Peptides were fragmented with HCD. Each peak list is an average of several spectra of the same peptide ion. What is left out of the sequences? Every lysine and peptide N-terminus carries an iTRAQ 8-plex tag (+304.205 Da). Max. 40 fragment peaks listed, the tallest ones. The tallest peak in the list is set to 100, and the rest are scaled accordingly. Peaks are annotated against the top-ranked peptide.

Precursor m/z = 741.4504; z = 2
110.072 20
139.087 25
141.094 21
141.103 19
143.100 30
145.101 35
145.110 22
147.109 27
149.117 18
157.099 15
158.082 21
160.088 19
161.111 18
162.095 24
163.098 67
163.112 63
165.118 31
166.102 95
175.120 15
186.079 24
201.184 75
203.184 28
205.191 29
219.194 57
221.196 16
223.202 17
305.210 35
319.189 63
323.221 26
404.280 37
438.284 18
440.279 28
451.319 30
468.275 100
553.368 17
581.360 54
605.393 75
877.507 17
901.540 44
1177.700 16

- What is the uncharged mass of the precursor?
  1480.886 Da; that is (m/z − 1.00728) times 2.

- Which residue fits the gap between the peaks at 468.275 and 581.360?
  They sit 113.085 apart, and that matches leucine or isoleucine (L/I) (residue mass 113.084).

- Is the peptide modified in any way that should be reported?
  Negative.

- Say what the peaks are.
  whole tag 305.21, a1 440.28, y1 451.32, b1 468.28, a2 553.37, b2 581.36, y3 605.39, b5 877.51, y6 901.54

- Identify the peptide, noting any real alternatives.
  {"YLPAQPGK": "99%"}

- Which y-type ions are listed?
  y1, y3 and y6.

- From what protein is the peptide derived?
  tRNA-specific 2-thiouridylase MnmA (mnmA, P25745), residues 213 to 220.

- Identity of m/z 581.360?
  The annotation at m/z 581.360 is b2, which stands for the first 2 residues (YL), charge 1+.